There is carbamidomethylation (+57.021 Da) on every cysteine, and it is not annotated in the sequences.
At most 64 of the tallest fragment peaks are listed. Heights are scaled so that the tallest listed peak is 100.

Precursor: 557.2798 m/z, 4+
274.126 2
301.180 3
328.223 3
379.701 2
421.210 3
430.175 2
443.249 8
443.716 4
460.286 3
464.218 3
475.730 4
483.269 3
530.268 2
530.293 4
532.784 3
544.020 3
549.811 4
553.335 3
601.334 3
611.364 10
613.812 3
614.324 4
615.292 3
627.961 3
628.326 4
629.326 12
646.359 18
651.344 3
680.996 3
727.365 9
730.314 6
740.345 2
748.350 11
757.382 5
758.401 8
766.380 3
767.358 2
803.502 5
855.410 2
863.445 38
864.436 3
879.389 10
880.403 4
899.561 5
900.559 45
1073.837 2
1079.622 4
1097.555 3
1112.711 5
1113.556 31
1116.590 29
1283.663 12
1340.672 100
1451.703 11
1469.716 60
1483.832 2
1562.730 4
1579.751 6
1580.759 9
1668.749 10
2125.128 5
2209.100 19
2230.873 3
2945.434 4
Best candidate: LK(+86.04)DWQEGGYTVHDKPNPR, 0.90
Modified residues: hydroxyisobutyrylation on K2 | Formula: C99H148N28O31 | Mass error: +1.6 ppm | Intensity explained: 54% | Backbone bonds with an ion: 10 of 17 | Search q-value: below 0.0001 | Source protein: Long-chain-fatty-acid--CoA ligase 4 (Acsl4, Q9QUJ7) | Position in protein: 499-516 | Protein's organism: Mus musculus | Measured neutral mass: 2225.090 Da | Order not shown by the fragments: L1-K2, Y9-V11, H12-D13, P15-R18
Ion assignments: b2 328.223, int. GYTV 421.210, int. DWQ 430.175, b3 443.249, b6 2+ 443.716, y4 483.269, a4 601.334, y5 611.364, y10 2+ 613.812, b4 629.326, b5 757.382, y7 863.445, precursor 2+ 1113.556, y11 1283.663, y12 1340.672, y13-H2O 1451.703, y13 1469.716, y14-H2O 1579.751, y14-NH3 1580.759

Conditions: The sample was sourced from Mus musculus. The peptides result from digestion with trypsin. For these measurements the instrument was timsTOF Pro. Where isotope peaks gave a fragment's charge, it was converted to its singly charged m/z.